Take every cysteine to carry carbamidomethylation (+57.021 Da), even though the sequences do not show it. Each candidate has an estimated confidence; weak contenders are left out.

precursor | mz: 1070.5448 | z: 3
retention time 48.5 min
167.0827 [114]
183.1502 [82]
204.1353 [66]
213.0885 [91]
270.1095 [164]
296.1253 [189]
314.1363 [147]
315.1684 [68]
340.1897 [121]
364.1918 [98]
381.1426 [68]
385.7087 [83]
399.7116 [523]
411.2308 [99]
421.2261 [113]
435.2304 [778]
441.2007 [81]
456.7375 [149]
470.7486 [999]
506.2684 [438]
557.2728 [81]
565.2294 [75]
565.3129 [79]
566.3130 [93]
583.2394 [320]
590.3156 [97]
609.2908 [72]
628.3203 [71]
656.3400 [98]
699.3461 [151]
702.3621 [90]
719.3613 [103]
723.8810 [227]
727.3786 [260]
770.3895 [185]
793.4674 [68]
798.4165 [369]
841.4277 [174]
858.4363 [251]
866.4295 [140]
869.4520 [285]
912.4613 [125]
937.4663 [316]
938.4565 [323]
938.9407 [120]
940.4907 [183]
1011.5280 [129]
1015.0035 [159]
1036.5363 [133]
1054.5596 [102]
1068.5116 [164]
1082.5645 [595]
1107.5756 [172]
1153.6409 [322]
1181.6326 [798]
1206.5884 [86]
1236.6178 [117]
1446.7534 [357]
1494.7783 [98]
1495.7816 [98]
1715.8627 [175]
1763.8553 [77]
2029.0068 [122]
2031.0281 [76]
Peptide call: EREAAVAAAAAAVPSEPGDPLEAVAFEEKEGK (98%)
Precursor mass error: +7.4 ppm
Matched intensity: 75%
Cleavages seen: 19 of 31
Species: Homo sapiens
Measured neutral mass: 3208.613 Da
Assigned peaks:
167.0827 [114] "unassigned"
183.1502 [82] "unassigned"
204.1353 [66] "y2"
213.0885 [91] "int DP"
270.1095 [164] "int PGD"
296.1253 [189] "int PSE-H2O"
314.1363 [147] "int PSE"
315.1684 [68] "y3-H2O"
340.1897 [121] "int PLE"
364.1918 [98] "b7(2+)"
381.1426 [68] "unassigned"
385.7087 [83] "unassigned"
399.7116 [523] "b8(2+)"
411.2308 [99] "unassigned"
421.2261 [113] "unassigned"
435.2304 [778] "b9(2+)"
441.2007 [81] "unassigned"
456.7375 [149] "unassigned"
470.7486 [999] "b10(2+)"
506.2684 [438] "b11(2+)"
557.2728 [81] "b5"
565.2294 [75] "unassigned"
565.3129 [79] "unassigned"
566.3130 [93] "unassigned"
583.2394 [320] "int PSEPGD"
590.3156 [97] "y5"
609.2908 [72] "int PGDPLE"
628.3203 [71] "unassigned"
656.3400 [98] "b6"
699.3461 [151] "unassigned"
702.3621 [90] "unassigned"
719.3613 [103] "y6"
723.8810 [227] "y13(2+)"
727.3786 [260] "b7"
770.3895 [185] "unassigned"
793.4674 [68] "unassigned"
798.4165 [369] "b8"
841.4277 [174] "unassigned"
858.4363 [251] "y16(2+)"
866.4295 [140] "y7"
869.4520 [285] "b9"
912.4613 [125] "unassigned"
937.4663 [316] "y8"
938.4565 [323] "unassigned"
938.9407 [120] "unassigned"
940.4907 [183] "b10"
1011.5280 [129] "b11"
1015.0035 [159] "y19(2+)"
1036.5363 [133] "y9"
1054.5596 [102] "unassigned"
1068.5116 [164] "unassigned"
1082.5645 [595] "b12"
1107.5756 [172] "y10"
1153.6409 [322] "a13"
1181.6326 [798] "b13"
1206.5884 [86] "unassigned"
1236.6178 [117] "y11"
1446.7534 [357] "y13"
1494.7783 [98] "unassigned"
1495.7816 [98] "unassigned"
1715.8627 [175] "y16"
1763.8553 [77] "b19"
2029.0068 [122] "unassigned"
2031.0281 [76] "unassigned"

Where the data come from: Origin (species): Homo sapiens. The enzyme used for digestion was trypsin. Fragmented using HCD.